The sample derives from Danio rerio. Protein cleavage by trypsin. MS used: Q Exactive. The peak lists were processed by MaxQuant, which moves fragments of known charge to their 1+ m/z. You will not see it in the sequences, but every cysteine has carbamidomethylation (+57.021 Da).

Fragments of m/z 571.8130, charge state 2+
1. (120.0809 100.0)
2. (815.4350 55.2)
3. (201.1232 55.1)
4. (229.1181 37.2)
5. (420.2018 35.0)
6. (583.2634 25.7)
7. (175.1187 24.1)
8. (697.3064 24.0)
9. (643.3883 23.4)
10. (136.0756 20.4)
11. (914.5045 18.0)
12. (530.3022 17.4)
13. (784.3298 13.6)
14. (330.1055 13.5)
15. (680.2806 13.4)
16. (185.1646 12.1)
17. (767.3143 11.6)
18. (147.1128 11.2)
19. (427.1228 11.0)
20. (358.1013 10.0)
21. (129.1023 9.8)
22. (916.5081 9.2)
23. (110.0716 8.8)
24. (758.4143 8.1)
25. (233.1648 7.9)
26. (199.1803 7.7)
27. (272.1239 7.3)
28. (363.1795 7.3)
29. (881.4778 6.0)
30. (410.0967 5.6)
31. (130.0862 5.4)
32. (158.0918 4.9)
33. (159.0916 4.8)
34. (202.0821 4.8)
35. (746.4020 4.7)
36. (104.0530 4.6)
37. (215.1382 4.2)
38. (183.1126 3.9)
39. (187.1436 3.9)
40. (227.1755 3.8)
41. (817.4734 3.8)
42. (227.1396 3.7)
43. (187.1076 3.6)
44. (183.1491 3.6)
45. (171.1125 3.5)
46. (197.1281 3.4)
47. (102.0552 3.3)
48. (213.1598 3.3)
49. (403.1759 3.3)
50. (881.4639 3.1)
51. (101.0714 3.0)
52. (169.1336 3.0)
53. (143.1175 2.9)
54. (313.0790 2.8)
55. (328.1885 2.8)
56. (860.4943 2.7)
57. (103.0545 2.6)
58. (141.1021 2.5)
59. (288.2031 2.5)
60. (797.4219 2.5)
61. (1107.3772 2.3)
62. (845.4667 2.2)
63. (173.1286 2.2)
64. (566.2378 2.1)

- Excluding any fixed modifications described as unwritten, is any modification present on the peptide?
  Negative.

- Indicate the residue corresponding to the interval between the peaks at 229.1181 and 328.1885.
  The gap is 99.0704, which matches valine (V), residue mass 99.0684.

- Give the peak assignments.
  y1 +R at 175.1187; y2 +I at 288.2031; y5 +GNA at 530.3022; y6 +L at 643.3883; y7 +D at 758.4143; y8 +G at 815.4350; y9 +V at 914.5045; b2 +DL at 229.1181; b3 +V at 328.1885; y1-NH3 at 158.0918; y8-H2O at 797.4219; a2 at 201.1232; internal VGD at 272.1239

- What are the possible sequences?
  DLVGDLGNAIR (99%)

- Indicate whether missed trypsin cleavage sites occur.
  None were missed.

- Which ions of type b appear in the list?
  b2 and b3.

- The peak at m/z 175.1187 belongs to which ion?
  m/z 175.1187 is labelled y1, which refers to the last residue (R), charge 1+.

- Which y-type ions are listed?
  y1, y2, y5, y6, y7, y8 and y9.